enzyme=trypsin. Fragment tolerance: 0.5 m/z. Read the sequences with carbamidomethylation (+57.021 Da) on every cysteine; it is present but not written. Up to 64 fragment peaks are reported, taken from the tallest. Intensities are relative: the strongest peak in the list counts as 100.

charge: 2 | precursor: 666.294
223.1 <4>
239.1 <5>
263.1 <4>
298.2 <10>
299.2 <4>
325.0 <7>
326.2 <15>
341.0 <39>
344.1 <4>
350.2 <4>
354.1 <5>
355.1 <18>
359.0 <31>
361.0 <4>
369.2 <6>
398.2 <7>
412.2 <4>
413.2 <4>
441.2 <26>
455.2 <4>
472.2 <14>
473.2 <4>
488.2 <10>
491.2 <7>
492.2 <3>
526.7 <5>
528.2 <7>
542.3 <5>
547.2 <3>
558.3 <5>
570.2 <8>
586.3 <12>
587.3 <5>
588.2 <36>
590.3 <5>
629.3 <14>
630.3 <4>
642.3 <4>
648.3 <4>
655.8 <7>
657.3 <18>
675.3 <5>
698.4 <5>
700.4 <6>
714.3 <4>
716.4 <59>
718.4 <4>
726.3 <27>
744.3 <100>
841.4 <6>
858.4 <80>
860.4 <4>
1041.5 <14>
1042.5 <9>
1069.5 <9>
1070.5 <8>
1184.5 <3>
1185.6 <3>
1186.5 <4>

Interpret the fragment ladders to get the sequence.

Neutral precursor mass: 1330.573 Da, from m/z 666.294 at charge 2+.

The y series goes from the C-terminus, and its starting value is water plus a proton (19.018):
y2 263.1: +244.1 = tentatively D + E, or F + P, or L/I + M, or M(+15.99) + P, order unknown
y? 491.2: +228.1 = tentatively D + L/I, or E + V, or M + P, or N + N, order unknown
y? 588.2: +97.0 = P
y? 675.3: +87.1 = S
y? 860.4: +185.1 = tentatively A + N, or G + K/Q, order unknown
Beyond the last y ion, up to the whole peptide (MH+): 471.2 = a stretch that the mass alone does not identify

Start at 1.007 (a proton) and follow the b series from the N-terminus:
b? 472.2: +471.2 = a stretch that the mass alone does not identify
b? 586.3: +114.1 = N
b? 744.3: +158.0 = tentatively A + S, or G + T, order unknown
b? 841.4: +97.1 = P
b? 1069.5: +228.1 = tentatively D + L/I, or E + V, or M + P, or N + N, order unknown
b? 1184.5: +115.0 = D
Delta (MH+ - H2O - last b): 129.1 = E

From b 586.3, y 675.3 and the neutral mass: 71.0 = A

Partial sequence: (471.2 Da)NASP(228.1 Da)DE.

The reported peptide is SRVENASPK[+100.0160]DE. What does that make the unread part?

- SRVE: calculated 471.244, observed 471.2
- K[+100.0160]: calculated 228.111, observed 228.1
Calculated mass 1330.600 Da; observed 1330.573 Da.

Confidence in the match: 90%
Assignments:
263.1 y2
326.2 b3-NH3
455.2 b4-NH3
472.2 b4
491.2 y3
558.3 a5
570.2 y4-H2O
586.3 b5
587.3 b5 isotope
588.2 y4
629.3 a6
675.3 y5
716.4 a7
726.3 b7-H2O
744.3 b7
841.4 b8
860.4 y7
1041.5 a9
1069.5 b9
1184.5 b10